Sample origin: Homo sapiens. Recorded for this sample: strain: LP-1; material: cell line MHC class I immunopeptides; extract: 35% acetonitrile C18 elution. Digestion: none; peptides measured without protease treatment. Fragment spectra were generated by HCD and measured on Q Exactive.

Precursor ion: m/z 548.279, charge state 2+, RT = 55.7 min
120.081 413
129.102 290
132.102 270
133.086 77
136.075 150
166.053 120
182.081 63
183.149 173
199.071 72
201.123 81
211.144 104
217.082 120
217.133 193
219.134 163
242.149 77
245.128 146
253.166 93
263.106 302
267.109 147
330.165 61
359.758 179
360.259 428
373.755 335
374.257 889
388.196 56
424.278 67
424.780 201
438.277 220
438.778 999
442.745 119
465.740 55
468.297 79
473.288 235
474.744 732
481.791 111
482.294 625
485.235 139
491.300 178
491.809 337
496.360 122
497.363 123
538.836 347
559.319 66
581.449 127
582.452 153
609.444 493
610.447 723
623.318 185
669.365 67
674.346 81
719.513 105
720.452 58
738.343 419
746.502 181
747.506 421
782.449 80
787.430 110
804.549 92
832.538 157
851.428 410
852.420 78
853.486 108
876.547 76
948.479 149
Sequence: FPLDLRTSM[Oxidation], very strong, 99%
Modified residues: oxidation on M9 | Molecular formula: C48H78N12O15S | Intensity explained: 23% | Bond coverage: 5 of 8 | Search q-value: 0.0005 | Protein's organism: Homo sapiens | Observed mass: 1094.543 Da | Residues the ladder does not order: L5-S8
Peaks accounted for:
120.081 413 imm(F)
129.102 290 unassigned
132.102 270 unassigned
133.086 77 unassigned
136.075 150 unassigned
166.053 120 y1
182.081 63 unassigned
183.149 173 unassigned
199.071 72 unassigned
201.123 81 unassigned
211.144 104 unassigned
217.082 120 unassigned
217.133 193 a2
219.134 163 unassigned
242.149 77 unassigned
245.128 146 b2
253.166 93 unassigned
263.106 302 unassigned
267.109 147 unassigned
330.165 61 unassigned
359.758 179 unassigned
360.259 428 unassigned
373.755 335 unassigned
374.257 889 unassigned
388.196 56 unassigned
424.278 67 unassigned
424.780 201 unassigned
438.277 220 unassigned
438.778 999 unassigned
442.745 119 y8-CH4SO 2+
465.740 55 y8-H2O 2+
468.297 79 unassigned
473.288 235 unassigned
474.744 732 y8 2+
481.791 111 unassigned
482.294 625 unassigned
485.235 139 unassigned
491.300 178 unassigned
491.809 337 unassigned
496.360 122 unassigned
497.363 123 unassigned
538.836 347 unassigned
559.319 66 y5-CH4SO
581.449 127 unassigned
582.452 153 unassigned
609.444 493 unassigned
610.447 723 unassigned
623.318 185 y5
669.365 67 unassigned
674.346 81 y6-CH4SO
719.513 105 unassigned
720.452 58 unassigned
738.343 419 y6
746.502 181 unassigned
747.506 421 unassigned
782.449 80 unassigned
787.430 110 y7-CH4SO
804.549 92 unassigned
832.538 157 unassigned
851.428 410 y7
852.420 78 unassigned
853.486 108 unassigned
876.547 76 unassigned
948.479 149 y8